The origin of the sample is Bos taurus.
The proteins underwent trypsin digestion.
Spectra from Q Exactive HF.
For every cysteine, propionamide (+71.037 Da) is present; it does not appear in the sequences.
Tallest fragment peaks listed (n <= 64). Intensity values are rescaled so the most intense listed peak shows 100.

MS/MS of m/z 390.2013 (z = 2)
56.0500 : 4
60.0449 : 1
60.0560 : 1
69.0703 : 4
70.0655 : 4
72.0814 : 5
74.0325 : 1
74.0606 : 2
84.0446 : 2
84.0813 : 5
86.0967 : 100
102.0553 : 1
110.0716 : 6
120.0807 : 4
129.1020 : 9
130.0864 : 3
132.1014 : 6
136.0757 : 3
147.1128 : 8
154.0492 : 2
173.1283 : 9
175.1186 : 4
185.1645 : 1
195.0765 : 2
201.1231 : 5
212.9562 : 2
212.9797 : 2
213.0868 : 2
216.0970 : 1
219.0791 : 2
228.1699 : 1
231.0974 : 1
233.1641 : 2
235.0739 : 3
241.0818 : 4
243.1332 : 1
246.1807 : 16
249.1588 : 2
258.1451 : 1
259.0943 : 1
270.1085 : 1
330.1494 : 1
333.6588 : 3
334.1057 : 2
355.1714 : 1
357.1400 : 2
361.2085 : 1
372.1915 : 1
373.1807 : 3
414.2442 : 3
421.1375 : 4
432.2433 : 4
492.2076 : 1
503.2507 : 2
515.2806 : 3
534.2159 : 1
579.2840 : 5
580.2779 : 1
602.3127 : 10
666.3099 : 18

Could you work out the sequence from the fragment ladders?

Converting the precursor at m/z 390.2013 (2+) to neutral mass gives 778.388 Da.

Stepping through the y ions from the C-terminus, beginning from water plus a proton (19.018):
y1 147.1128: +128.0950 = K
y2 246.1807: +99.0679 = V
y3 361.2085: +115.0278 = D
y4 432.2433: +71.0348 = A
y5 579.2840: +147.0407 = M(+15.99)
y6 666.3099: +87.0259 = S
Last y ion to whole peptide (MH+): 113.09 = L/I

The b ladder begins at 1.007 (a proton) and is read from the N-terminus:
b2 201.1231: +200.1158 = a gap (could be L/I + S, or T + V, in either order)
b? 534.2159: +333.0928 = residues left unassigned
(MH+ - H2O) less the final b ion: 227.17 = a gap (could be K + V, in either order)

The assignment is ISM(+15.99)ADVK, and calculation gives its mass as 778.389 Da. The steps do not tell L from I, so the letters chosen there are not shown by the ladders.

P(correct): 99%
Peak identities:
147.1128 y1
246.1807 y2
361.2085 y3
432.2433 y4
579.2840 y5
666.3099 y6
333.6588 y6^2+
201.1231 b2
534.2159 b5
129.1020 y1-H2O
130.0864 y1-NH3
228.1699 y2-H2O
515.2806 y5-CH4SO
602.3127 y6-CH4SO
330.1494 b3-H2O
173.1283 a2
219.0791 int M(+15.99)A
235.0739 int SM(+15.99)
334.1057 int M(+15.99)AD
421.1375 int SM(+15.99)AD
60.0449 imm S
72.0814 imm V
84.0813 imm K-NH3
86.0967 imm L/I